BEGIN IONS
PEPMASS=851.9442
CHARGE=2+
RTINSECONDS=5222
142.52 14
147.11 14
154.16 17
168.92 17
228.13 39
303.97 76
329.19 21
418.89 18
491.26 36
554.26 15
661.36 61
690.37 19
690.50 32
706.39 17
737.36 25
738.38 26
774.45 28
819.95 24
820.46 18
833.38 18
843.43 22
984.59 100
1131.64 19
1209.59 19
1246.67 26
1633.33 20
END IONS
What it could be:
#1 LNTGADM[Oxidation]PILGLGTWK, 99%
Mods: oxidation on M7
Elemental formula: C76H123N19O23S
Precursor error: -1.3 ppm
Intensity explained: 52%
Source protein: aldose reductase (akr1b1.2, Q1JPZ2)
Organism: Danio rerio
Measured neutral mass: 1701.874 Da
What each peak is:
| m/z | ion |
|---|---|
| 147.11 | y1 |
| 228.13 | b2 |
| 329.19 | b3 |
| 491.26 | y4 |
| 554.26 | b6-18 |
| 661.36 | y6 |
| 738.38 | y14^2 |
| 774.45 | y7 |
| 819.95 | precursor-64^2 |
| 843.43 | precursor-17^2 |
| 984.59 | y9 |

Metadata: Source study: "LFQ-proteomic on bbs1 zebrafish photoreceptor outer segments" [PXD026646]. The material is from Danio rerio. Conditions of this sample: material: photoreceptor outer segments (retina); genotype: bbs1 knockout; time: adult, 5 months; extract: sucrose gradient enriched outer segments. Enzyme used for proteolysis: trypsin. Fragmentation was carried out by HCD, with Q Exactive HF as the instrument.